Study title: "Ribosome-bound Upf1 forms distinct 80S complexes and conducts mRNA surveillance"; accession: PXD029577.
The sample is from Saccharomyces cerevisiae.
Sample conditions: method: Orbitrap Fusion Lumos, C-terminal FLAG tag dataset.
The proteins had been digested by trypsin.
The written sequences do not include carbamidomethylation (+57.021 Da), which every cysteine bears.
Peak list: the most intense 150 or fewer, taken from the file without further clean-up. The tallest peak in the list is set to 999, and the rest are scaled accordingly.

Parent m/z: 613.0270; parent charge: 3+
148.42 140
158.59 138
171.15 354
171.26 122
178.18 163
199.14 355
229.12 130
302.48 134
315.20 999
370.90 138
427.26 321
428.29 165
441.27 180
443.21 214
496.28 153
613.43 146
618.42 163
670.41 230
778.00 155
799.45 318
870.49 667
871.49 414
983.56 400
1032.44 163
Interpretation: VVEVLQSVIAELEIPAK
Estimated probability: 99%
Modifications: none; Error: -0.9 ppm; Matched intensity: 75%; Cleavages seen: 8 of 16; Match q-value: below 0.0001; Source protein: Eukaryotic translation initiation factor 3 subunit C (NIP1, P32497); Observed mass: 1836.059 Da; Order not fixed by the main ion series: E3-V4, L5-V8, L12-E13, P15-K17
Peak annotations:
315.20	y3
428.29	y4
670.41	y6
799.45	y7
870.49	y8
983.56	y9
199.14	b2
427.26	b4
171.15	a2
229.12	int(VE)
441.27	int(VEVL)
443.21	int(AELE)
871.49	y8 iso1